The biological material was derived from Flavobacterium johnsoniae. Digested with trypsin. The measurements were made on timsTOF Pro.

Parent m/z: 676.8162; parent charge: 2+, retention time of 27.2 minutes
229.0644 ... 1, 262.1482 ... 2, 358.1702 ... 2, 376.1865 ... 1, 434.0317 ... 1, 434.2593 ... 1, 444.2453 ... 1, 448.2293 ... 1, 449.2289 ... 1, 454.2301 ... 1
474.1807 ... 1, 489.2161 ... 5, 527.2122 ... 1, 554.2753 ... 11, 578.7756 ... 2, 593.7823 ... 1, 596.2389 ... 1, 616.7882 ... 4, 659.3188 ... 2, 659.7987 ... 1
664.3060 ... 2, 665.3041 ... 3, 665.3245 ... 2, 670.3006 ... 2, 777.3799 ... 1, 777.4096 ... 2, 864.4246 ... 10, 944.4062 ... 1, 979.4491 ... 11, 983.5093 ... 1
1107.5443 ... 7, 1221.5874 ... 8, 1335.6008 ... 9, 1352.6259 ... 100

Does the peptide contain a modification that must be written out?
None to report.

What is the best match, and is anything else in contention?
MNKDSISEWSR
Confidence: 99%

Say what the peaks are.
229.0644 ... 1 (b2-NH3), 262.1482 ... 2 (y2), 358.1702 ... 2 (internal NKD), 376.1865 ... 1 (n/a), 434.0317 ... 1 (n/a), 434.2593 ... 1 (n/a), 444.2453 ... 1 (internal KDSI), 448.2293 ... 1 (y3), 449.2289 ... 1 (n/a), 454.2301 ... 1 (n/a)
474.1807 ... 1 (n/a), 489.2161 ... 5 (b4), 527.2122 ... 1 (n/a), 554.2753 ... 11 (y9^2), 578.7756 ... 2 (n/a), 593.7823 ... 1 (n/a), 596.2389 ... 1 (n/a), 616.7882 ... 4 (n/a), 659.3188 ... 2 (n/a), 659.7987 ... 1 (n/a)
664.3060 ... 2 (y5), 665.3041 ... 3 (n/a), 665.3245 ... 2 (n/a), 670.3006 ... 2 (n/a), 777.3799 ... 1 (y6), 777.4096 ... 2 (n/a), 864.4246 ... 10 (y7), 944.4062 ... 1 (n/a), 979.4491 ... 11 (y8), 983.5093 ... 1 (n/a)
1107.5443 ... 7 (y9), 1221.5874 ... 8 (y10), 1335.6008 ... 9 (n/a), 1352.6259 ... 100 (precursor)

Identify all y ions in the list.
y2, y3, y5, y6, y7, y8, y9 and y10.